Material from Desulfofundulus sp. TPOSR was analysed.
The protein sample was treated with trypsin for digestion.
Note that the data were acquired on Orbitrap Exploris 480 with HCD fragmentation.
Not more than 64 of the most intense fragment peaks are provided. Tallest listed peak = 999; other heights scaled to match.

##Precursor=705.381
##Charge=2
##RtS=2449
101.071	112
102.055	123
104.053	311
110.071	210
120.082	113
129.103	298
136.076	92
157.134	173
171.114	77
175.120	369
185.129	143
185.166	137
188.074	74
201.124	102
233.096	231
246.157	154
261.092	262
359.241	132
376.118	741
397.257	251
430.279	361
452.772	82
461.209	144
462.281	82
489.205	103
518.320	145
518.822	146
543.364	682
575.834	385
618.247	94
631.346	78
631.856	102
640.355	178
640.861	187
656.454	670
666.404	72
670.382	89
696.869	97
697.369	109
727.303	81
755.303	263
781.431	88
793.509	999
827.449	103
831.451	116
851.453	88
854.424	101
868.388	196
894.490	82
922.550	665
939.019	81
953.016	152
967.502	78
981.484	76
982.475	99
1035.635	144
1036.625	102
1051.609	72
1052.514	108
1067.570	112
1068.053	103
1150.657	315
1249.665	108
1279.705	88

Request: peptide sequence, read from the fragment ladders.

A precursor at m/z 705.381 with charge 2+ means a neutral mass of 1408.747 Da.

y ladder, read from the C-terminal end, beginning with water plus a proton (19.018):
y1 175.120: +156.102 = R
y2 246.157: +71.037 = A
y3 359.241: +113.084 = L/I
y4 430.279: +71.038 = A
y5 543.364: +113.085 = L/I
y6 656.454: +113.090 = L/I
y7 793.509: +137.055 = H
y8 922.550: +129.041 = E
y9 1035.635: +113.085 = L/I
Delta (MH+ - last y): 374.12 = unidentified residues

These steps get as far as [374.12]LEHLLALAR, leaving the gaps open. L = Leu or Ile.

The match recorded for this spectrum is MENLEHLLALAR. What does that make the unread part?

MEN weighs 374.126, for the gap of 374.12.
The peptide's calculated mass is 1408.750 Da.

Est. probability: 0.90
Interpreted peaks: 793.509 [y7], 543.364 [y5], 656.454 [y6], 922.550 [y8], 175.120 [y1], 430.279 [y4], 104.053 [imm(M)], 261.092 [b2], 397.257 [y7++], 233.096 [a2], 110.071 [imm(H)], 157.134 [int LA-CO], 246.157 [y2], 518.822 [y9++ iso1], 518.320 [y9++], 1035.635 [y9], 185.129 [int LA], 359.241 [y3], 102.055 [imm(E)], 697.369 [p-NH3++ iso1], 696.869 [p-NH3++], 452.772 [y8-H2O++], 631.346 [y11-NH3++]